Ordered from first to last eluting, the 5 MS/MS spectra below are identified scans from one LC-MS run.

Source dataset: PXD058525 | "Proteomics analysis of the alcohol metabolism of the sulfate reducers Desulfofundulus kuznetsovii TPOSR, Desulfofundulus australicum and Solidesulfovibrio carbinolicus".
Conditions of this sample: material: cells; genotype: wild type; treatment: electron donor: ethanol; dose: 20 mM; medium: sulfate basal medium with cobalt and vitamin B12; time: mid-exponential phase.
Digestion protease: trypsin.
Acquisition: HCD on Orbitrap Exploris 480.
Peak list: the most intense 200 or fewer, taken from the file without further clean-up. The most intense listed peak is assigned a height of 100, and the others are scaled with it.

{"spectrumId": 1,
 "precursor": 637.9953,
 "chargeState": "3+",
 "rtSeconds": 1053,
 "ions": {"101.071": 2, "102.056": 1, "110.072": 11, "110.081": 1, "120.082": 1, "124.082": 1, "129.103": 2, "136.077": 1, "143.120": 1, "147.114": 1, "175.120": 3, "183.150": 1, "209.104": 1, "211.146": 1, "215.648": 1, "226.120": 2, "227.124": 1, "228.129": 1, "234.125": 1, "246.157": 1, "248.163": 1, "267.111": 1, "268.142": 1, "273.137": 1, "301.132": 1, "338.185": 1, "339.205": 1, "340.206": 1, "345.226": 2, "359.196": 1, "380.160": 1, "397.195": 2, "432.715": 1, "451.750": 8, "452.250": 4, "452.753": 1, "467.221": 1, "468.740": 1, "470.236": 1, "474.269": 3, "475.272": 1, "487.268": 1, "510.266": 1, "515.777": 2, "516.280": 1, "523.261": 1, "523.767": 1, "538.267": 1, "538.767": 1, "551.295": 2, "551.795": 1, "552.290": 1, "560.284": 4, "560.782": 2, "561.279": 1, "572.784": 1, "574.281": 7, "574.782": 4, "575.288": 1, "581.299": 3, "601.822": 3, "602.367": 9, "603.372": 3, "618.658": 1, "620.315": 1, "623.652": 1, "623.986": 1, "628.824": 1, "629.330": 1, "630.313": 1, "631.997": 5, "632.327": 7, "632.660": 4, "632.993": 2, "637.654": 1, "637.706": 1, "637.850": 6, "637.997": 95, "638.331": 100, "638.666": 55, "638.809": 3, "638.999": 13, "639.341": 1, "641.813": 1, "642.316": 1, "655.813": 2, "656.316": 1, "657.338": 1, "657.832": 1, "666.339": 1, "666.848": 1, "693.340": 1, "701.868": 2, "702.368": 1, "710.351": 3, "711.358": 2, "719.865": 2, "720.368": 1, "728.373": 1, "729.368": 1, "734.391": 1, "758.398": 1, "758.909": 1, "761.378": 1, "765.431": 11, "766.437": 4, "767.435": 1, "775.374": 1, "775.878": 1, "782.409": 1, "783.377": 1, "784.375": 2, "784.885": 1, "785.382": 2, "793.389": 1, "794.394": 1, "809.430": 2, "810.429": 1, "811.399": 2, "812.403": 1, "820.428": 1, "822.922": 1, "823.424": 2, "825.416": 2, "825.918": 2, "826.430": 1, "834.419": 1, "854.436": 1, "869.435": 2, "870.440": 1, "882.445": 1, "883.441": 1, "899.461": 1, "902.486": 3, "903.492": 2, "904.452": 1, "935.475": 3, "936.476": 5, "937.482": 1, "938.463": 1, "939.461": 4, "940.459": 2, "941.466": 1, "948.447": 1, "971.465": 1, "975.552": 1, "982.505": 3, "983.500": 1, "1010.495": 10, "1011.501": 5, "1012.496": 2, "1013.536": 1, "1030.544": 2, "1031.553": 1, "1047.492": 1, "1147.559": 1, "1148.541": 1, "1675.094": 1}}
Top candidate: [Gln->pyro-Glu]-QRELAETAGAHYKEVAR
Probability: 99%
Peak annotations: {"101.07": "immonium Q", "102.06": "immonium E", "110.07": "immonium H", "136.08": "immonium Y", "175.12": "y1", "209.10": "internal AH", "246.16": "y2", "268.14": "b2", "273.14": "internal HY-CO", "301.13": "internal HY", "345.23": "y3", "380.16": "b3-NH3", "397.20": "b7-H2O(2+)", "432.72": "b8-H2O(2+)", "451.75": "y7(2+)", "452.25": "y7(2+) 13C", "452.75": "y7(2+) 13C2", "470.24": "b9(2+)", "474.27": "y4", "475.27": "y4 13C", "487.27": "y8(2+)", "510.27": "b4", "515.78": "y9(2+)", "516.28": "y9(2+) 13C", "551.30": "y10(2+)", "551.80": "y10(2+) 13C", "574.28": "b11(2+)", "574.78": "b11(2+) 13C", "575.29": "b11(2+) 13C2", "581.30": "b5", "601.82": "y11(2+)", "602.37": "y5", "603.37": "y5 13C", "632.00": "p-H2O(3+)", "632.33": "p-NH3(3+)", "632.66": "p-NH3(3+) 13C", "632.99": "p-NH3(3+) 13C2", "638.00": "p(3+)", "638.33": "p(3+) 13C", "638.67": "p(3+) 13C2", "639.00": "p(3+) 13C3", "655.81": "b12(2+)", "656.32": "b12(2+) 13C", "657.34": "y12-H2O(2+)", "666.34": "y12(2+)", "693.34": "y13-NH3(2+)", "701.87": "y13(2+)", "702.37": "y13(2+) 13C", "710.35": "b6", "711.36": "b6 13C", "719.87": "b13(2+)", "720.37": "b13(2+) 13C", "758.40": "y14(2+)", "765.43": "y6", "766.44": "y6 13C", "767.44": "y6 13C2", "775.37": "b14-H2O(2+)", "775.88": "b14-NH3(2+)", "784.38": "b14(2+)", "793.39": "b7-H2O", "794.39": "b7-H2O 13C", "811.40": "b7", "812.40": "b7 13C", "822.92": "y15(2+)", "825.42": "b15-NH3(2+)", "825.92": "b15-NH3(2+) 13C", "854.44": "a8", "869.44": "b16(2+)", "882.45": "b8", "902.49": "y7", "903.49": "y7 13C", "939.46": "b9", "940.46": "b9 13C", "941.47": "b9 13C2", "982.51": "a10", "983.50": "a10 13C", "1010.50": "b10", "1011.50": "b10 13C", "1012.50": "b10 13C2", "1013.54": "y9-NH3", "1030.54": "y9", "1031.55": "y9 13C", "1147.56": "b11"}

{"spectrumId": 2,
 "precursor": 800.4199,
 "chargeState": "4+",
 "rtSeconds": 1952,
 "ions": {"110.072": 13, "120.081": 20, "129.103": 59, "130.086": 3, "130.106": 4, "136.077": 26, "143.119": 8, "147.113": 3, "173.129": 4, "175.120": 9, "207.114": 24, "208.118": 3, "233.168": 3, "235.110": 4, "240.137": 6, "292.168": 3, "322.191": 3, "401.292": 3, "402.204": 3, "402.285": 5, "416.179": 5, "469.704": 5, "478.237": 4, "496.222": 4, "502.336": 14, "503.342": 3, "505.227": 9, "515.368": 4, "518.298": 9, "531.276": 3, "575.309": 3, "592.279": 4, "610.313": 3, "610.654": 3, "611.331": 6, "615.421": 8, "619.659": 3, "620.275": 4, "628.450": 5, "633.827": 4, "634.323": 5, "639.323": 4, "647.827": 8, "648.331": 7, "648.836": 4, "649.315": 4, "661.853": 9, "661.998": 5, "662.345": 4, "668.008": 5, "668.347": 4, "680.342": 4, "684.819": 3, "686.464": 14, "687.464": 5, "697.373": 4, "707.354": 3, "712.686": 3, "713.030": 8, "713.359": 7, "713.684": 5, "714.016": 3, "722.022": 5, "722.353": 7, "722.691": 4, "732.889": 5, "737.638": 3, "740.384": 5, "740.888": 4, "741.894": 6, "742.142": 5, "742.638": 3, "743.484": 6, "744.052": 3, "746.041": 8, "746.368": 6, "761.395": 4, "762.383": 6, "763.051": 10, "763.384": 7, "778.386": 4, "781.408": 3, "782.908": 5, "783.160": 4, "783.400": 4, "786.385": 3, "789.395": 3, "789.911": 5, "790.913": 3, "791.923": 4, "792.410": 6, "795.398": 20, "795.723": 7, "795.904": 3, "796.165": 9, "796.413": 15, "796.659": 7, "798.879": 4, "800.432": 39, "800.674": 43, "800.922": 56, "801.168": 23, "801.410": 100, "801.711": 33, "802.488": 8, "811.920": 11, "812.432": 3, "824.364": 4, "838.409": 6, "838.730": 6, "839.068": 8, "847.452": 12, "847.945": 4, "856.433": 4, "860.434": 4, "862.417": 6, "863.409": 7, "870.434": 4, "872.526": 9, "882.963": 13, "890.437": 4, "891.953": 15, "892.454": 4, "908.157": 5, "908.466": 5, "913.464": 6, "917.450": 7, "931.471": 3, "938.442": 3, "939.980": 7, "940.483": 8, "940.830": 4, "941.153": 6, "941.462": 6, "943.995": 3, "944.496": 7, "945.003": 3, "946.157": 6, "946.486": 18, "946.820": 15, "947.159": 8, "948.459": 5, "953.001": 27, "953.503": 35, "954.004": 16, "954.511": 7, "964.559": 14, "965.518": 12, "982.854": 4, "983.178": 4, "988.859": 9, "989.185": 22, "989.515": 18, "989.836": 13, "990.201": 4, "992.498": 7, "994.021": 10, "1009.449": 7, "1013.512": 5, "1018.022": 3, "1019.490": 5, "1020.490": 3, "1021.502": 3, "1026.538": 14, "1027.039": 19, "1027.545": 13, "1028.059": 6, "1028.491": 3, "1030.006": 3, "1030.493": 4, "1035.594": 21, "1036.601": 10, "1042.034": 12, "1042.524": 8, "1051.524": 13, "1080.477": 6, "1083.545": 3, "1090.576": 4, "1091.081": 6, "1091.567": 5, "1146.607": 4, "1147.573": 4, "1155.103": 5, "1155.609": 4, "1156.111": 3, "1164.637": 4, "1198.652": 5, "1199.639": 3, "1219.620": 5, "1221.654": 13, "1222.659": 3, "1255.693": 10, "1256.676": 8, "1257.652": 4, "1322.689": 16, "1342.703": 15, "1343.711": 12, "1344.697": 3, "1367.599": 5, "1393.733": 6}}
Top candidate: AYKDNGIQEKFPLNTHSGYAYDALTLLR
Probability: 99%
Peak annotations: {"110.07": "immonium H", "120.08": "immonium F", "136.08": "immonium Y", "175.12": "y1", "207.11": "a2", "208.12": "a2 13C", "235.11": "b2", "401.29": "y3", "478.24": "b4", "502.34": "y4", "503.34": "y4 13C", "518.30": "y9(2+)", "592.28": "b5", "615.42": "y5", "619.66": "b16(3+)", "639.32": "b11-NH3(2+)", "647.83": "b11(2+)", "648.33": "b11(2+) 13C", "648.84": "b11(2+) 13C2", "686.46": "y6", "687.46": "y6 13C", "722.02": "b19(3+)", "722.35": "b19(3+) 13C", "722.69": "b19(3+) 13C2", "740.38": "y13(2+)", "740.89": "y13(2+) 13C", "741.89": "y26(4+)", "742.14": "y26(4+) 13C", "762.38": "b7", "796.17": "p-NH3(4+)", "796.41": "p-NH3(4+) 13C", "796.66": "p-NH3(4+) 13C2", "838.41": "b22(3+)", "860.43": "b15(2+)", "890.44": "b8", "944.00": "y17-H2O(2+)", "944.50": "y17-NH3(2+)", "945.00": "y17-NH3(2+) 13C", "946.16": "y25(3+)", "946.49": "y25(3+) 13C", "946.82": "y25(3+) 13C2", "947.16": "y25(3+) 13C3", "953.00": "y17(2+)", "953.50": "y17(2+) 13C", "954.00": "y17(2+) 13C2", "954.51": "y17(2+) 13C3", "964.56": "y8", "988.86": "y26(3+)", "989.19": "y26(3+) 13C", "989.52": "y26(3+) 13C2", "992.50": "b18-NH3(2+)", "1018.02": "y18-NH3(2+)", "1019.49": "b9", "1020.49": "b9 13C", "1026.54": "y18(2+)", "1027.04": "y18(2+) 13C", "1027.55": "y18(2+) 13C2", "1035.59": "y9", "1036.60": "y9 13C", "1090.58": "y19(2+)", "1091.08": "y19(2+) 13C", "1146.61": "y20-NH3(2+)", "1147.57": "b10", "1155.10": "y20(2+)", "1155.61": "y20(2+) 13C", "1156.11": "y20(2+) 13C2", "1198.65": "y10", "1255.69": "y11", "1342.70": "y12", "1343.71": "y12 13C"}

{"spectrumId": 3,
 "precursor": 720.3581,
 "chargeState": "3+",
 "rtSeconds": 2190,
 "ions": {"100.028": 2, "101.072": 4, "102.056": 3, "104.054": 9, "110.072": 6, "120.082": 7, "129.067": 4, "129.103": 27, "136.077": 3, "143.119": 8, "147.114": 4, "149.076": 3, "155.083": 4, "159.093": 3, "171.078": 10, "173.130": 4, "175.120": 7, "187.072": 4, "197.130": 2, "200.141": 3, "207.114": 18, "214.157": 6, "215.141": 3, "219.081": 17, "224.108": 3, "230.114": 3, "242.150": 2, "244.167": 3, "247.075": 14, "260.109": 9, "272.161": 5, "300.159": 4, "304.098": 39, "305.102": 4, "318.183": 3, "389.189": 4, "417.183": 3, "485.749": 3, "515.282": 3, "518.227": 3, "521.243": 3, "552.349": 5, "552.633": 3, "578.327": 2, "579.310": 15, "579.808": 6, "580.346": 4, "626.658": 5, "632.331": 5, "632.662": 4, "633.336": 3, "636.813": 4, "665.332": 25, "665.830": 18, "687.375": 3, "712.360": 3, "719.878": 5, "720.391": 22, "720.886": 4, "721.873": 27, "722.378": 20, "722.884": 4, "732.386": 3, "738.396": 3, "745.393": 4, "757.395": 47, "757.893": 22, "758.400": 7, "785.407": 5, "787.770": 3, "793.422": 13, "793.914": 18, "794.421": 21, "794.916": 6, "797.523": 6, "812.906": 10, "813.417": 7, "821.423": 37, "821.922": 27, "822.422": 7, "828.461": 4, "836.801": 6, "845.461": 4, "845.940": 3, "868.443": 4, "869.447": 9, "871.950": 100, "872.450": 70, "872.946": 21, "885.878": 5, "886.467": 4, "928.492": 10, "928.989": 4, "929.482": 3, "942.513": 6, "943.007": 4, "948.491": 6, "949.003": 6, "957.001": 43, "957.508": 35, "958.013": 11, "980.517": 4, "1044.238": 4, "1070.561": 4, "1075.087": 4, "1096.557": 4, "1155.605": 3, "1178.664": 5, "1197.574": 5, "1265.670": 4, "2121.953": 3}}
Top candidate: DMGLTQALGDALRQGEEAQR
Probability: 90%
Peak annotations: {"101.07": "immonium Q", "102.06": "immonium E", "104.05": "immonium M", "175.12": "y1", "187.07": "internal DA", "197.13": "internal LT-H2O", "215.14": "internal LT", "219.08": "a2", "230.11": "internal TQ", "242.15": "internal ALG", "247.08": "b2", "272.16": "internal GLT", "300.16": "internal DAL", "304.10": "b3", "305.10": "b3 13C", "389.19": "a4", "417.18": "b4", "518.23": "b5", "579.31": "y10(2+)", "579.81": "y10(2+) 13C", "665.33": "y12(2+)", "665.83": "y12(2+) 13C", "757.40": "y14(2+)", "757.89": "y14(2+) 13C", "758.40": "y14(2+) 13C2", "812.91": "y15-NH3(2+)", "821.42": "y15(2+)", "821.92": "y15(2+) 13C", "822.42": "y15(2+) 13C2", "871.95": "y16(2+)", "872.45": "y16(2+) 13C", "872.95": "y16(2+) 13C2", "928.49": "y17(2+)", "928.99": "y17(2+) 13C", "929.48": "y17(2+) 13C2", "948.49": "y18-NH3(2+)", "957.00": "y18(2+)", "957.51": "y18(2+) 13C", "958.01": "y18(2+) 13C2"}

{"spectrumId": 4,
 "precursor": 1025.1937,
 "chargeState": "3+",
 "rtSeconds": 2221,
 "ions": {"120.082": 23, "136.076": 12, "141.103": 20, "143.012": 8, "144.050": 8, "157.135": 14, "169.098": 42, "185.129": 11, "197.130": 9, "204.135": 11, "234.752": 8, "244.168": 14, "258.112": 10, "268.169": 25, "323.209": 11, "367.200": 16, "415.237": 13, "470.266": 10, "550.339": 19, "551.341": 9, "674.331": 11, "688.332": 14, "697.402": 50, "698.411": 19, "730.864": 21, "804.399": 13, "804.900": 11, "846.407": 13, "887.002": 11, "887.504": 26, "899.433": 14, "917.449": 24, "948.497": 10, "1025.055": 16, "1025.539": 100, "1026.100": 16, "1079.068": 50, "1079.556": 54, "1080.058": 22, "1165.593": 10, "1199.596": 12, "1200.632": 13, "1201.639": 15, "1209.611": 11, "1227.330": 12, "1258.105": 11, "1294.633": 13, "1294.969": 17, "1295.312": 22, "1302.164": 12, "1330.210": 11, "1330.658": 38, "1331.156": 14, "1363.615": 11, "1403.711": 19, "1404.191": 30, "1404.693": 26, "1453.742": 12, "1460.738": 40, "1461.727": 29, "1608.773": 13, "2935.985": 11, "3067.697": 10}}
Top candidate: APVFGSDATAPPKGAVFPASQELFSYAYGK
Probability: 90%
Peak annotations: {"120.08": "immonium F", "136.08": "immonium Y", "141.10": "a2", "169.10": "b2", "197.13": "internal PV", "204.14": "y2", "258.11": "internal QE", "268.17": "b3", "323.21": "internal PPK", "367.20": "y3", "415.24": "b4", "550.34": "internal PPKGAV", "551.34": "internal PPKGAV 13C", "674.33": "b7", "688.33": "y6", "730.86": "y13(2+)", "804.40": "y14(2+)", "804.90": "y14(2+) 13C", "846.41": "b9", "899.43": "b10-H2O", "917.45": "b10", "948.50": "y8", "1079.07": "y20(2+)", "1200.63": "y23(2+)", "1403.71": "y27(2+)", "1460.74": "y13"}

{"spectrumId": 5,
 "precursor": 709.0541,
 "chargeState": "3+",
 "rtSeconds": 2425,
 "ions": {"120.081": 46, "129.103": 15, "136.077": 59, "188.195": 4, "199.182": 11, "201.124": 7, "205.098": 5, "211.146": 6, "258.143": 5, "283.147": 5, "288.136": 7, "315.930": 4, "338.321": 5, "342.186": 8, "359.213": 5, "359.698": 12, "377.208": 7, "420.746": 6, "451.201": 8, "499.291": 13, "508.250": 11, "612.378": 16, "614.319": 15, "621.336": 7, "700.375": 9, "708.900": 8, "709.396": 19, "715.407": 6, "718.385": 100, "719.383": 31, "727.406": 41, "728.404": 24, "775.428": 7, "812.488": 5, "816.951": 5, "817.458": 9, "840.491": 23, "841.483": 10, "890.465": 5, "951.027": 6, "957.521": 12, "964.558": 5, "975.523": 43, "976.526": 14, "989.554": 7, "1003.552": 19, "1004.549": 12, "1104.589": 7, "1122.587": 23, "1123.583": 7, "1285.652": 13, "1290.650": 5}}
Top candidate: DIKEQIIYFGTVPLMTEK
Probability: 99%
Peak annotations: {"120.08": "immonium F", "129.10": "y1-H2O", "136.08": "immonium Y", "201.12": "a2", "205.10": "internal FG", "211.15": "internal PL", "258.14": "y2-H2O", "342.19": "internal PLM", "359.70": "y6(2+)", "377.21": "y3", "420.75": "b7(2+)", "499.29": "internal IKEQ", "508.25": "y4", "614.32": "b5", "621.34": "y5", "700.38": "y6-H2O", "718.39": "y6", "719.38": "y6 13C", "727.41": "b6", "728.40": "b6 13C", "817.46": "y7", "840.49": "b7", "957.52": "y9-H2O", "975.52": "y9", "976.53": "y9 13C", "1003.55": "b8", "1004.55": "b8 13C", "1104.59": "y10-H2O", "1122.59": "y10", "1123.58": "y10 13C", "1285.65": "y11"}